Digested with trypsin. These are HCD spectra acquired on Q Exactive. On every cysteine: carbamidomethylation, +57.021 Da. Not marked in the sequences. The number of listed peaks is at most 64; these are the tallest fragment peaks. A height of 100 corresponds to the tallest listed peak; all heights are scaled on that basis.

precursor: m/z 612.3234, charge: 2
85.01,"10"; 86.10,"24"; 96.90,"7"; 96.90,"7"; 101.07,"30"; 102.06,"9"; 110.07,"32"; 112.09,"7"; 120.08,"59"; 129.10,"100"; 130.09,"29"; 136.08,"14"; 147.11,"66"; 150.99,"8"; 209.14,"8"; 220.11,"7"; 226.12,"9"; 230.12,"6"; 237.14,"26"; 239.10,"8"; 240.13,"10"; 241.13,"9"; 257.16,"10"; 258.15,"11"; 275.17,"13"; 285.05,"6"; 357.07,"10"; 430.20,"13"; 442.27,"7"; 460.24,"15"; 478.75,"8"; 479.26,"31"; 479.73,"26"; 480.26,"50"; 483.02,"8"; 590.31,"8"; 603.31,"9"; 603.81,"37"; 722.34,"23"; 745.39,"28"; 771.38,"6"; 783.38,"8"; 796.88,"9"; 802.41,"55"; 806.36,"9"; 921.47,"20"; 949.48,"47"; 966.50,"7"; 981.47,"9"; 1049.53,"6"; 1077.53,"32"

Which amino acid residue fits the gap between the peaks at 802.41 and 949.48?
The gap equals 147.07 and corresponds to phenylalanine (F), which has a residue mass of 147.07.

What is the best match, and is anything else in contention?
#1 TRLASSEGFQK (confidence 99%)

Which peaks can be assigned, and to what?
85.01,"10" ?; 86.10,"24" Imm-L/I; 96.90,"7" ?; 96.90,"7" ?; 101.07,"30" Imm-Q; 102.06,"9" Imm-E; 110.07,"32" ?; 112.09,"7" Imm-R-NH3; 120.08,"59" Imm-F; 129.10,"100" y1-H2O; 130.09,"29" y1-NH3; 136.08,"14" ?; 147.11,"66" y1; 150.99,"8" ?; 209.14,"8" ?; 220.11,"7" ?; 226.12,"9" ?; 230.12,"6" ?; 237.14,"26" ?; 239.10,"8" ?; 240.13,"10" ?; 241.13,"9" b2-NH3; 257.16,"10" y2-H2O; 258.15,"11" y2-NH3; 275.17,"13" y2; 285.05,"6" ?; 357.07,"10" ?; 430.20,"13" ?; 442.27,"7" b4; 460.24,"15" ?; 478.75,"8" ?; 479.26,"31" y4; 479.73,"26" ?; 480.26,"50" ?; 483.02,"8" ?; 590.31,"8" ?; 603.31,"9" precursor-H2O++; 603.81,"37" precursor-NH3++; 722.34,"23" ?; 745.39,"28" b7; 771.38,"6" ?; 783.38,"8" ?; 796.88,"9" ?; 802.41,"55" b8; 806.36,"9" ?; 921.47,"20" a9; 949.48,"47" b9; 966.50,"7" y9; 981.47,"9" ?; 1049.53,"6" ?; 1077.53,"32" b10

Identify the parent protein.
Cingulin (Cgn, P59242), residues 1020 to 1030.

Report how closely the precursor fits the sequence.
Calculation gives m/z 612.3226, hence an error of +1.3 ppm.